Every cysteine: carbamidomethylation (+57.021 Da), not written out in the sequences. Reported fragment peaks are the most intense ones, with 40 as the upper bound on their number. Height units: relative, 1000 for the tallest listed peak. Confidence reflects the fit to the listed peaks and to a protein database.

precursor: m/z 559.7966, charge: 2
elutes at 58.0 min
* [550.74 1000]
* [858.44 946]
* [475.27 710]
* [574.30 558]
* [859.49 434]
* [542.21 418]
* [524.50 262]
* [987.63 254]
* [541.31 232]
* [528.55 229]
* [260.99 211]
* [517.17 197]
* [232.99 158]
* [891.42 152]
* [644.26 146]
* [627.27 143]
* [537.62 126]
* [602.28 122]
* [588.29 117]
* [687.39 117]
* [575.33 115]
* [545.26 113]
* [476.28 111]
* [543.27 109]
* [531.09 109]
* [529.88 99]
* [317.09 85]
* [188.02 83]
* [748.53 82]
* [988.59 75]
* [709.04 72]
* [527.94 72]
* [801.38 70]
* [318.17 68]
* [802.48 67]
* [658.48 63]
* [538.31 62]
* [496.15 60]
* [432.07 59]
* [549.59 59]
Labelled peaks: [(317.09, "y3+ +GLK"), (475.27, "y5+ +GT"), (574.30, "y6+ +V"), (687.39, "y7+ +L"), (801.38, "y8+ +N"), (858.44, "y9+ +G"), (987.63, "y10+ +E"), (260.99, "b2+ +ME"), (432.07, "b4+ +GN"), (545.26, "b5+ +L"), (644.26, "b6+ +V"), (627.27, "b6-NH3+"), (232.99, "a2+"), (517.17, "a5+"), (550.74, "prec-H2O++"), (476.28, "y5+ iso1"), (575.33, "y6+ iso1"), (859.49, "y9+ iso1"), (988.59, "y10+ iso1")]
ID: MEGNLVGTGLK
Est. probability: 0.99
Could also be: none close
PTMs: none
Error: -1.3 ppm
From protein: 6,7-dimethyl-8-ribityllumazine synthase (ribH, A0A7V9Z3C2)
Taxon: Thermaerobacillus caldiproteolyticus
Observed mass: 1117.579 Da
Order not fixed by the main ion series: G7-T8, G9-K11

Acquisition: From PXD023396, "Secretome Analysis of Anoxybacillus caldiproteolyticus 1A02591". Organism(s): Thermaerobacillus caldiproteolyticus. The sample: strain: 1A02591; material: culture supernatant (secretome); medium: casein medium (0.3% casein, 0.2% yeast extract, artificial seawater, pH 7.5); time: 12 h growth at 55°C; extract: TCA/acetone precipitated proteins, trypsin digest; genome: JAEILW000000000. Cleavage enzyme: trypsin. Acquisition details: instrument LTQ Orbitrap Elite, fragmentation CID. Fragment tolerance: 0.5 m/z.